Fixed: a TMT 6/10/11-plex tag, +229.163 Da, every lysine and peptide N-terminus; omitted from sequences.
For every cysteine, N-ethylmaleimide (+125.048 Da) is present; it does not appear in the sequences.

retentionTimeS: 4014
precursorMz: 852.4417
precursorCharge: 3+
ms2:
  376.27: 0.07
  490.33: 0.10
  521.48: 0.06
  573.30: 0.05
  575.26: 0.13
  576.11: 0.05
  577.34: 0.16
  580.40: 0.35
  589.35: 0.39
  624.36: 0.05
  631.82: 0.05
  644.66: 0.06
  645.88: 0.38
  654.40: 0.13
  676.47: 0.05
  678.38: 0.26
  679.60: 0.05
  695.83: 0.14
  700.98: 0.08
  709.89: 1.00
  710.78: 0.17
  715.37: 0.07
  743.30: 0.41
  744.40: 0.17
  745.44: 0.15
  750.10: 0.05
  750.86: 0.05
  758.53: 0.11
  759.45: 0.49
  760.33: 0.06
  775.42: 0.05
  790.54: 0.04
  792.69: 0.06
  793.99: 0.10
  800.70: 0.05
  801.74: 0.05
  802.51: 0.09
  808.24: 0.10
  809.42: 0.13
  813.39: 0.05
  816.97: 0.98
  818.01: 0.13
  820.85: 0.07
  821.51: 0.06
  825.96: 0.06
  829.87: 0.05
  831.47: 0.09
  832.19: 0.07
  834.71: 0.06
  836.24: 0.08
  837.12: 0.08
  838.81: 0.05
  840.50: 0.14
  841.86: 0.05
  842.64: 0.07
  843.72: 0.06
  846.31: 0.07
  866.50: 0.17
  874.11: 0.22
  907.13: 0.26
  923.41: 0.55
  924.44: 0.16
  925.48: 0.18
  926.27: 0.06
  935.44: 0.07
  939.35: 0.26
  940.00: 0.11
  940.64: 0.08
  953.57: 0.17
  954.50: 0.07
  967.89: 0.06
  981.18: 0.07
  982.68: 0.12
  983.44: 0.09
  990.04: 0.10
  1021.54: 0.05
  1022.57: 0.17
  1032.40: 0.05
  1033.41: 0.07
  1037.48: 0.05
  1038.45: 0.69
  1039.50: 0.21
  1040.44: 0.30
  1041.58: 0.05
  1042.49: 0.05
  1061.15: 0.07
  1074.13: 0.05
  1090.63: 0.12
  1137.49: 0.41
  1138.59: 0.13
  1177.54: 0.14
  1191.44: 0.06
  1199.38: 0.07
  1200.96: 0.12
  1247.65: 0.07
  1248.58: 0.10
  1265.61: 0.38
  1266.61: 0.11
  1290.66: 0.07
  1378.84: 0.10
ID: DCGIPLSHLQVDGGMTSNK, 99%
Chemical formula: C103[13C]8H181N27[15N]2O35S2
Precursor mass error: +4.2 ppm
Intensity explained: 67%
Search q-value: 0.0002
Taxon: Mus musculus
Observed mass: 2554.303 Da
Fragment ions: 376.27 y1 | 490.33 y2 | 577.34 y3 | 678.38 y4 | 809.42 y5 | 866.50 y6 | 923.41 y7 | 1038.45 y8 | 1137.49 y9 | 1265.61 y10 | 758.53 y12++ | 907.13 y15++ | 573.30 b2 | 743.30 b4 | 840.50 b5 | 953.57 b6 | 1040.44 b7 | 1177.54 b8 | 589.35 b8++ | 1290.66 b9 | 645.88 b9++ | 709.89 b10++ | 759.45 b11++ | 816.97 b12++ | 874.11 b14++ | 939.35 b15++ | 990.04 b16++ | 1090.63 b18++ | 1248.58 y10-NH3 | 935.44 b6-H2O | 1022.57 b7-H2O | 715.37 a4 | 925.48 a6 | 744.40 b4 iso1 | 924.44 y7 iso1 | 1039.50 y8 iso1 | 1041.58 b7 iso1 | 1138.59 y9 iso1 | 1266.61 y10 iso1

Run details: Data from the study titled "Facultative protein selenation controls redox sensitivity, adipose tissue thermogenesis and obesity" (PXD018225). Species sampled: Mus musculus. Peptides were generated by digestion with trypsin. The measurements used LTQ Orbitrap Velos as the mass spectrometer and CID for fragmentation. Fragments were measured at unit resolution, so match them within 0.5 m/z.